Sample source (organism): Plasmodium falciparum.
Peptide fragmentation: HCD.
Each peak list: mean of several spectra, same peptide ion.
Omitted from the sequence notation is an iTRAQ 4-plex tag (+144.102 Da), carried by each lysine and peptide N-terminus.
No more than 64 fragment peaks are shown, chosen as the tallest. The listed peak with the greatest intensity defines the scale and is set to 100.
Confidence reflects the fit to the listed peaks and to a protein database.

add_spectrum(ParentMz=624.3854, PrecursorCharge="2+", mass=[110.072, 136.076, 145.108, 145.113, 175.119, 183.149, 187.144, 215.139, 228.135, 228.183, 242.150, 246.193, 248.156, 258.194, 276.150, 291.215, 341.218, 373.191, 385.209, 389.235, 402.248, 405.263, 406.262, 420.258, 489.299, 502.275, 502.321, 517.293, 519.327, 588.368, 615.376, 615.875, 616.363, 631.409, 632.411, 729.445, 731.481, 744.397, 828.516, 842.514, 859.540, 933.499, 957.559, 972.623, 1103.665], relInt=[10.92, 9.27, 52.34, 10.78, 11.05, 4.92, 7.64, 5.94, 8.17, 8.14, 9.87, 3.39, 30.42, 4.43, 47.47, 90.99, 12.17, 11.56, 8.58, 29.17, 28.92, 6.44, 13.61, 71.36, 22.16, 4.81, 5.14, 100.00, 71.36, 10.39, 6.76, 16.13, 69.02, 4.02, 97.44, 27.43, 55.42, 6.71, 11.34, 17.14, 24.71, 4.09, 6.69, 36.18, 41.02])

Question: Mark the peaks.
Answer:
  145.108 intact tag
  228.135 int QV
  242.150 int LQ
  248.156 a1
  276.150 b1
  291.215 y1
  341.218 int LQV
  389.235 b2
  402.248 y2-18
  420.258 y2
  489.299 a3
  517.293 b3
  519.327 y3
  588.368 a4
  615.376 precursor-18^2
  615.875 precursor-17^2
  616.363 b4
  632.411 y4
  729.445 b5
  731.481 y5
  828.516 b6
  842.514 y6-17
  859.540 y6
  957.559 b7
  972.623 y7

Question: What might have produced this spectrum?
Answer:
1. MLQVLVEK (0.99)

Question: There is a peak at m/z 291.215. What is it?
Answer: mz=291.215; ion=y1; description=the last residue (K), charge 1+

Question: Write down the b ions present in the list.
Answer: b1, b2, b3, b4, b5, b6 and b7.

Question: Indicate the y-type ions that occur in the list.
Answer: y1, y2, y3, y4, y5, y6 and y7.